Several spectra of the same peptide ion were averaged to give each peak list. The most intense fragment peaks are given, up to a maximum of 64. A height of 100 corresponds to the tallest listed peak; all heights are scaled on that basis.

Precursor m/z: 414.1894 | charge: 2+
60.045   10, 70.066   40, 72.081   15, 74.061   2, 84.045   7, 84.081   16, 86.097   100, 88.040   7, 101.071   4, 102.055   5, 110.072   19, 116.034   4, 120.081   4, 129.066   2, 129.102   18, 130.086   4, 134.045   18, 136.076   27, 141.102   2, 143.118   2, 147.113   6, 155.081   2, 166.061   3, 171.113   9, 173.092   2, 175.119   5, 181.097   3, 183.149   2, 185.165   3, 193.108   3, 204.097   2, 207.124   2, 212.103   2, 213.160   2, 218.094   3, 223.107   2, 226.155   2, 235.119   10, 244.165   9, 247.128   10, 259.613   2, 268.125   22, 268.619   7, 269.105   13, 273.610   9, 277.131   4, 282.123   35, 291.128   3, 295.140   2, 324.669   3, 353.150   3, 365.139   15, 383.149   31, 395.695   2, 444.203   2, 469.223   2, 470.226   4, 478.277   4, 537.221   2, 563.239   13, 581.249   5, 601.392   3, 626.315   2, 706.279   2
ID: HMNPTLD 95%
Chemical formula: C34H54N10O12S
Cleavages seen: 4 of 6
Fragment assignments: imm(P) at 70.066; imm(T) at 74.061; imm(L/I) at 86.097; imm(D) at 88.040; imm(H) at 110.072; y1-H2O at 116.034; y1 at 134.045; internal NP at 212.103; y2 at 247.128; b2 at 269.105; b5-H2O²⁺ at 282.123; b5²⁺ at 291.128; b3-H2O at 365.139; b3 at 383.149; b5-H2O at 563.239; b5 at 581.249

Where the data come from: Sample from Escherichia coli. Dissociation method: HCD.